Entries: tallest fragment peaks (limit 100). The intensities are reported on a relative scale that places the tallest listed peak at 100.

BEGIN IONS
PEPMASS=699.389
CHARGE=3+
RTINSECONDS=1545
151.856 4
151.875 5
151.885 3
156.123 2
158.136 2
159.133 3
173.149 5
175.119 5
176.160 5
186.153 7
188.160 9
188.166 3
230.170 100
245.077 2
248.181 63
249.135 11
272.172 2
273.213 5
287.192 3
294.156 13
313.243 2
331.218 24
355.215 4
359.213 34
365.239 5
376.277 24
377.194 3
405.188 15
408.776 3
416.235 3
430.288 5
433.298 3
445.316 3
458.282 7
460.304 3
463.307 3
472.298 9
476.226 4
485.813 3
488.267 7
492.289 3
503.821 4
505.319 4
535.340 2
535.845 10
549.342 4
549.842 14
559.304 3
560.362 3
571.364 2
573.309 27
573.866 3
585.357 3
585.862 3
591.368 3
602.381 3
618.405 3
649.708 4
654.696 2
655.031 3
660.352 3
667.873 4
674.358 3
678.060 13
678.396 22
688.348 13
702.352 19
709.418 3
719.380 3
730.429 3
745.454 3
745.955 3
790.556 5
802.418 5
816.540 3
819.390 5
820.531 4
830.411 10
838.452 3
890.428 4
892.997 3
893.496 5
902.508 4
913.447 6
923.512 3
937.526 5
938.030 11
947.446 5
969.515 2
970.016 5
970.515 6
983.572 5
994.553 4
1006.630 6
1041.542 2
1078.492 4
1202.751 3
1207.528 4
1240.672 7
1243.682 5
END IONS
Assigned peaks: 376.277 [y1+]; 790.556 [y3+]; 445.316 [y4++]; 287.192 [b1+]; 488.267 [b3+]; 559.304 [b4+]; 688.348 [b5+]; 819.390 [b6+]; 890.428 [b7+]; 947.446 [b8+]; 1078.492 [b9+]; 1207.528 [b10+]; 660.352 [a5+]; 230.170 [intact tag]
Suggested sequence: [+229.1629]-GSNAEMAGMEVGK[+229.1629]K[+229.1629] 90%
Elemental formula: C80[13C]12H157N20[15N]3O27S2
Intensity explained: 24%
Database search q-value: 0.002
Stretches of unproven order: S2-N3, G12-K13

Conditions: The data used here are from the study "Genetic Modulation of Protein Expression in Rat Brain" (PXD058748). In terms of species, the sample is from Rattus norvegicus. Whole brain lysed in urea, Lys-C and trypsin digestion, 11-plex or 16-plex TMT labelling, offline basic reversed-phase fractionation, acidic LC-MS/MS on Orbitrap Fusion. Conditions of this sample: material: whole brain. Protease: trypsin. The measurements used Orbitrap Fusion as the mass spectrometer and HCD for fragmentation.